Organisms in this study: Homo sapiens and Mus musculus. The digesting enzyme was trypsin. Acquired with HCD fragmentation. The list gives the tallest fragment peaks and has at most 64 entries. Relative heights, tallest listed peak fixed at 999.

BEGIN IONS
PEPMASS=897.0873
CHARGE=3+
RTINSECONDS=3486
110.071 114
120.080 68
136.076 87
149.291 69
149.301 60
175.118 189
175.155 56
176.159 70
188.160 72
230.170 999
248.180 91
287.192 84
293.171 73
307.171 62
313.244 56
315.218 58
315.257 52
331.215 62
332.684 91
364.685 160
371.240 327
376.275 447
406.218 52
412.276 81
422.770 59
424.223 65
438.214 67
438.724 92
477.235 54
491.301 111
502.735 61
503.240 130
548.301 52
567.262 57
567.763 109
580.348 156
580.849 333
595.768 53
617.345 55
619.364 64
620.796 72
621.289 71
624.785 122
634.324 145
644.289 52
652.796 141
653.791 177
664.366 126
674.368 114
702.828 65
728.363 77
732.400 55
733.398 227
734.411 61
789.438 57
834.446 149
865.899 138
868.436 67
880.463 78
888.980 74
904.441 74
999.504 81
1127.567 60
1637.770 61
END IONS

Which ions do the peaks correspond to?
376.28 y1, 491.30 y2, 619.36 y3, 733.40 y4, 307.17 b3++, 728.36 b4, 364.69 b4++, 438.21 b5++, 502.74 b6++, 567.26 b7++, 595.77 b8++, 652.80 b10++, 412.28 b2-CH4SO, 664.37 b4-CH4SO, 110.07 imm(H), 120.08 imm(F), 136.08 imm(Y), 230.17 whole tag

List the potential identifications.
[TMT6plex]-M[Oxidation]VHDFEEGGGVAMGMYNQDK[TMT6plex] - near certain

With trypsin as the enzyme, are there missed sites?
No, none.

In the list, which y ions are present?
y1, y2, y3 and y4.

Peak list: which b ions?
b3, b4, b5, b6, b7, b8 and b10.